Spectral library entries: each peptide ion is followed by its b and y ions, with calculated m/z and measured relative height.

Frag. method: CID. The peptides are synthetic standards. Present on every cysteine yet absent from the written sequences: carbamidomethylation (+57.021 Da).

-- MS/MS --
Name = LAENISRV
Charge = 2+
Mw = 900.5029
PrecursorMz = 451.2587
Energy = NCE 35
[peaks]
> 185.128 39 b2,
> 274.187 19 y2,
> 314.171 14 b3,
> 359.198 17 y6(2+),
> 361.219 100 y3,
> 392.719 54 b7(2+),
> 394.717 13 y7(2+),
> 428.214 23 b4,
> 474.303 22 y4,
> 541.298 29 b5,
> 588.346 42 y5,
> 628.330 4 b6,
> 717.389 81 y6,
> 784.431 14 b7,
> 788.426 16 y7

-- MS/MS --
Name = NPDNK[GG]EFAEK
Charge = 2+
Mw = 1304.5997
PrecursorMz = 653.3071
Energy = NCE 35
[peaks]
> 212.103 2 b2,
> 276.155 4 y2,
> 327.130 1 b3,
> 347.193 8 y3,
> 441.173 2 b4,
> 490.246 7 y7(2+),
> 494.261 12 y4,
> 547.759 27 y8(2+),
> 580.254 2 b9(2+),
> 596.286 100 y9(2+),
> 623.304 11 y5,
> 683.311 3 b5,
> 812.353 3 b6,
> 865.441 6 y6,
> 959.422 6 b7,
> 979.484 13 y7,
> 1030.459 7 b8,
> 1094.511 5 y8,
> 1159.501 8 b9

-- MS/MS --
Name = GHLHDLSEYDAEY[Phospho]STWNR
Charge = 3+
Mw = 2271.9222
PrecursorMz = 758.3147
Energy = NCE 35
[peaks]
> 223.119 3 b4(2+),
> 280.632 4 b5(2+),
> 289.162 13 y2,
> 332.164 10 y5(2+),
> 337.174 4 b6(2+),
> 380.690 4 b7(2+),
> 445.231 15 b4,
> 453.679 5 y6(2+),
> 475.241 30 y3,
> 518.200 19 y7(2+),
> 526.743 21 b9(2+),
> 553.719 42 y8(2+),
> 560.258 14 b5,
> 576.289 22 y4,
> 584.257 71 b10(2+),
> 611.232 19 y9(2+),
> 619.775 63 b11(2+),
> 663.321 54 y5,
> 673.342 14 b6,
> 684.297 90 b12(2+),
> 692.764 100 y10(2+),
> 800.801 16 y12(2+),
> 805.812 88 b13(2+),
> 849.328 44 b14(2+),
> 857.343 35 y13(2+),
> 889.416 33 b8,
> 899.851 29 b15(2+),
> 906.351 53 y6,
> 983.386 18 y15(2+),
> 992.891 40 b16(2+),
> 1035.393 39 y7,
> 1039.928 2 y16(2+),
> 1049.913 40 b17(2+),
> 1052.480 23 b9,
> 1106.430 18 y8,
> 1108.458 5 y17(2+),
> 1167.506 22 b10,
> 1221.457 7 y9,
> 1238.544 18 b11,
> 1367.586 5 b12,
> 1384.521 1 y10

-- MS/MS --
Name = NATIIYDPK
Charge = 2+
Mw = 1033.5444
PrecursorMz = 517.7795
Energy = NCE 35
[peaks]
> 186.087 30 b2,
> 244.166 57 y2,
> 287.135 21 b3,
> 359.193 18 y3,
> 400.219 21 b4,
> 425.239 6 y7(2+),
> 460.758 3 y8(2+),
> 635.340 98 y5,
> 676.366 11 b6,
> 748.424 76 y6,
> 791.393 33 b7,
> 849.472 100 y7

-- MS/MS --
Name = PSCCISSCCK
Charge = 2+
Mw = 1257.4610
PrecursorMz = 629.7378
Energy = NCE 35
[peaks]
> 185.092 2 b2,
> 307.143 10 y2,
> 321.123 6 y5(2+),
> 345.123 9 b3,
> 467.174 15 y3,
> 505.153 16 b4,
> 537.695 42 y8(2+),
> 554.206 39 y4,
> 581.211 9 y9(2+),
> 618.237 16 b5,
> 641.238 100 y5,
> 705.269 9 b6,
> 754.322 44 y6,
> 792.302 2 b7,
> 914.353 48 y7,
> 952.332 2 b8,
> 1074.384 47 y8,
> 1112.363 4 b9,
> 1161.416 38 y9